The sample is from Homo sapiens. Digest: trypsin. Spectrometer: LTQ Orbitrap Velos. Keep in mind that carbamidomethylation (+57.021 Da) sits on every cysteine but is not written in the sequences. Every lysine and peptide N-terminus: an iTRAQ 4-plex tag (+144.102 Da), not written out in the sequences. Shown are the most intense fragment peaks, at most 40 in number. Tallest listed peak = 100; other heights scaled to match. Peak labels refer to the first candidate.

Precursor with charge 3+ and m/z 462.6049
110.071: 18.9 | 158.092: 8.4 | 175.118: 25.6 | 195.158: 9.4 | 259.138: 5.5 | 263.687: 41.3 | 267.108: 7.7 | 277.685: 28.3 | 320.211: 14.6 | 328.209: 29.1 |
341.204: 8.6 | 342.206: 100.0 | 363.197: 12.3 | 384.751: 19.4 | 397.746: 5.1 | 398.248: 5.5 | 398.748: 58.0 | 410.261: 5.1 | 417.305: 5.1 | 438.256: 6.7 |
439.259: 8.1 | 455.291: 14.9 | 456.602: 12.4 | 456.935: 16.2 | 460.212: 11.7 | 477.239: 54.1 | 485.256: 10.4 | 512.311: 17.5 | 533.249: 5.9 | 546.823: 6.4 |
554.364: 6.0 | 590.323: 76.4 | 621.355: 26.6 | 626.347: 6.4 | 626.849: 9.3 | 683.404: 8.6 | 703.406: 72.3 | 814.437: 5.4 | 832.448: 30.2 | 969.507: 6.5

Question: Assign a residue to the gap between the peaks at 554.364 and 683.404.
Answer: Here the gap is 129.040, a match for glutamate (E) with its residue mass of 129.043.

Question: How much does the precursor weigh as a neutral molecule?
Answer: By the relation M = (m/z − 1.00728) × 3, M is 1384.793 Da.

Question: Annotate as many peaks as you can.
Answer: 110.071 (H immonium), 158.092 (y(1)-NH3), 175.118 (y(1)), 259.138 (y(2)-NH3), 267.108 (int(HE)), 277.685 (b(2)²⁺), 342.206 (b(3)²⁺), 363.197 (y(3)), 398.748 (b(4)²⁺), 417.305 (b(1)), 455.291 (b(5)²⁺), 456.602 (parent-H2O³⁺), 456.935 (parent-NH3³⁺), 460.212 (y(4)-NH3), 477.239 (y(4)), 485.256 (y(8)²⁺), 512.311 (b(6)²⁺), 546.823 (b(7)-H2O²⁺), 554.364 (b(2)), 590.323 (y(5)), 683.404 (b(3)), 703.406 (y(6)), 814.437 (y(7)-H2O), 832.448 (y(7)), 969.507 (y(8))

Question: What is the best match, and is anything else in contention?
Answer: KHELLNSTR (confidence 99%)

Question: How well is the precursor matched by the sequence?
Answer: The calculated value is m/z 462.6083, and the resulting error is -7.3 ppm.

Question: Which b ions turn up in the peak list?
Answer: b1, b2, b3, b4, b5 and b6.